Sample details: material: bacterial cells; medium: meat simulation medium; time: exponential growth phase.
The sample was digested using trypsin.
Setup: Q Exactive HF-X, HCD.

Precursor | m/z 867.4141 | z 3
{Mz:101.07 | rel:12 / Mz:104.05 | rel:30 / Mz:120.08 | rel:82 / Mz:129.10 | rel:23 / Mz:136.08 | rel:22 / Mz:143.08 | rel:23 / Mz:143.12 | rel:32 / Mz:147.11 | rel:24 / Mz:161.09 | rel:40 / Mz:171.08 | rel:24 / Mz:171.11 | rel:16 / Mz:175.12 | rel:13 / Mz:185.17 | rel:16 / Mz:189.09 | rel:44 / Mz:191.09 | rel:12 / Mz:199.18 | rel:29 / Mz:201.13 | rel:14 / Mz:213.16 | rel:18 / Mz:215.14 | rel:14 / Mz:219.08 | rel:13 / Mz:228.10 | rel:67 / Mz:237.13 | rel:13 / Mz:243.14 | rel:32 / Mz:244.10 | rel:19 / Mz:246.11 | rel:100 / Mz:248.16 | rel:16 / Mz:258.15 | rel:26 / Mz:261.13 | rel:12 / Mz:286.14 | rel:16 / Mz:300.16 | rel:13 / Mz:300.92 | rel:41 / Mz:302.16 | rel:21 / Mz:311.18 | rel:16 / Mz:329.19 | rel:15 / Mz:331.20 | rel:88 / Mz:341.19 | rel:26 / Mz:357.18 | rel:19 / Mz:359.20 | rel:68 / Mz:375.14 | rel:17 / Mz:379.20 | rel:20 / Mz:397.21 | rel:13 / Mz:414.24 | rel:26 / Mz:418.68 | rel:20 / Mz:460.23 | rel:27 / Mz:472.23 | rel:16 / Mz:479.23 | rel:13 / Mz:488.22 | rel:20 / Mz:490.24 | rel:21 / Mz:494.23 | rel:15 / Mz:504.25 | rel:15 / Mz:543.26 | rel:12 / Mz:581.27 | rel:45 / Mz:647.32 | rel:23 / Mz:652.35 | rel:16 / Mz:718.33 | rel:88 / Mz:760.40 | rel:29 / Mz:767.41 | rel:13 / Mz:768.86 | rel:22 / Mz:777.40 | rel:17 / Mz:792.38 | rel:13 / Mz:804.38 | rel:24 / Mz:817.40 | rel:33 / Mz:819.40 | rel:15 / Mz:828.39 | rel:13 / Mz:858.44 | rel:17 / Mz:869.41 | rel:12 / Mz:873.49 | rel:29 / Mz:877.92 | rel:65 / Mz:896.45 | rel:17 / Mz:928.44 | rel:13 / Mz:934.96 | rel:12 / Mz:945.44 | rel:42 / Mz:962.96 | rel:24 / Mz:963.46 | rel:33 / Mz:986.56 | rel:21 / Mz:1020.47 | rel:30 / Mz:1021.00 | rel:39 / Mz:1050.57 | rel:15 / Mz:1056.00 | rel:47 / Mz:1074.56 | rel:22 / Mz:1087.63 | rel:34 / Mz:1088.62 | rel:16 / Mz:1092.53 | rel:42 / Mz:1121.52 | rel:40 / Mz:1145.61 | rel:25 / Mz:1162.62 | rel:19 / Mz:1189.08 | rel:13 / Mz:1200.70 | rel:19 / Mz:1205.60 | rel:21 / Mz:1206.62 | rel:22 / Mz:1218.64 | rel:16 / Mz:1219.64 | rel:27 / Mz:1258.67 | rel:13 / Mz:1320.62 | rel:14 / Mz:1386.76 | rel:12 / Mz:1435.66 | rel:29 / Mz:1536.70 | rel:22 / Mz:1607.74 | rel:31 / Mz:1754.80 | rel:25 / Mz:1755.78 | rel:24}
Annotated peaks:
ion	m/z
y1 +K	147.11
y2 +T	248.16
y3 +M	379.20
y4 +D	494.23
y5 +S	581.27
y6 +H	718.33
y7 +V	817.40
y8 +Q	945.44
y9 +F	1092.53
y10 +L	1205.60
y11 +D	1320.62
y12 +D	1435.66
y13 +T	1536.70
y13^2+	768.86
y14 +A	1607.74
y14^2+	804.38
y15 +F	1754.80
y15^2+	877.92
y17^2+ +GI	962.96
y18^2+ +D	1020.47
y19^2+ +A	1056.00
y20^2+ +M	1121.52
b2 +TS	189.09
b3 +G	246.11
b4 +L	359.20
b5 +M	490.24
y1-H2O	129.10
y8-NH3	928.44
y15-NH3^2+	869.41
b2-H2O	171.08
b3-H2O	228.10
b4-H2O	341.19
b5-H2O	472.23
b6-H2O	543.26
b9-H2O	828.39
a2	161.09
a4	331.20
int. GL-CO	143.12
int. GL	171.11
int. ADG	244.10
int. SGL	258.15
int. DGI	286.14
int. GLM	302.16
int. ADGI	357.18
int. MADG	375.14
int. DLFQ	504.25
imm Q	101.07
imm M	104.05
imm F	120.08
y17^2+ isotope	963.46
Candidates, best first:
* TSGLMADGIFATDDLFQVHSDMTK (almost certain)
Modifications: none
Precursor error: +10.4 ppm
Share of listed intensity explained: 63%
Bonds covered: 21 of 23
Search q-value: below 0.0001
From protein: Aminopeptidase (KII88_09080, A0AB35G1J1)
Location: 328-351
Organism: Leuconostoc gelidum
Measured neutral mass: 2599.220 Da
Order not shown by the fragments: T1-S2, G8-I9